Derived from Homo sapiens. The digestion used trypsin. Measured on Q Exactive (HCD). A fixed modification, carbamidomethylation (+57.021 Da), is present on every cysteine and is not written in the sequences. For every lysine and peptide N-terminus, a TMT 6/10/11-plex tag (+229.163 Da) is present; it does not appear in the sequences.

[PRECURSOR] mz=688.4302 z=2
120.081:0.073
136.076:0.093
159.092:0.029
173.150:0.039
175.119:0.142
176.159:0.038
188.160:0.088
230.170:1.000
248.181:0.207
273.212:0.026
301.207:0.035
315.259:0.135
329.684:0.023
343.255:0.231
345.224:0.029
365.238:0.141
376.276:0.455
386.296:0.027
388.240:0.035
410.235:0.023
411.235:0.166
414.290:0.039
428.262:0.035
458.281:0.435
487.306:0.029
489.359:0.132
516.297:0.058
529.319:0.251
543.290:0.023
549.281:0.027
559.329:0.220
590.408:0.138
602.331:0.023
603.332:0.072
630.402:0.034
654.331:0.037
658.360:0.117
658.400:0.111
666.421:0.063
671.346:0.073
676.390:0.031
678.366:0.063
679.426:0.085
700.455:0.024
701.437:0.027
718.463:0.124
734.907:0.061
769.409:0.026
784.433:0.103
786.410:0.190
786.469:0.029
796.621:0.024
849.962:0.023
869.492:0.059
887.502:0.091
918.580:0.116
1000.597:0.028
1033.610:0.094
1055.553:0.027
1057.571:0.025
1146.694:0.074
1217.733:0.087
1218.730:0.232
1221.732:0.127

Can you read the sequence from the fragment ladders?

The precursor is at m/z 688.4302, its charge is 2+, and its neutral mass is 1374.846 Da.

y fragments, read from the C-terminus, starting with one water and one proton (19.018):
y1 376.276: +357.258 = K(+229.16)
y2 489.359: +113.083 = L/I
y3 590.408: +101.049 = T
y4 718.463: +128.055 = Q
y6 918.580: +200.117 = a gap that may be L/I + S, or T + V (this step gives no order)
y7 1033.610: +115.030 = D
What remains between the final y ion and the whole peptide (MH+)? 342.24 = L/I with the terminal +229.16

Starting from a proton (1.007), the b series reads from the N-terminus:
b1 343.255: +342.248 = L/I with the terminal +229.16
b2 458.281: +115.026 = D
b3 559.329: +101.048 = T
b4 658.400: +99.071 = V
b6 887.502: +229.102 = a gap that may be Q + T (this step gives no order)
Step from the last b ion to MH+ less water: 470.34 = a gap that may be K(+229.16) + L/I (this step gives no order)

The peptide assignment is LDTVQTLK, for which the calculated mass is 1374.849 Da. The steps do not tell L from I, so the letters chosen there are not shown by the ladders.

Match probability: 99%
Assignments: 230.170 tag ion; 315.259 a1+; 343.255 b1+; 376.276 y1+; 458.281 b2+; 489.359 y2+; 559.329 b3+; 590.408 y3+; 630.402 a4+; 658.400 b4+; 679.426 precursor-H2O++; 700.455 y4-H2O+; 701.437 y4-NH3+; 718.463 y4+; 869.492 b6-H2O+; 887.502 b6+; 918.580 y6+; 1033.610 y7+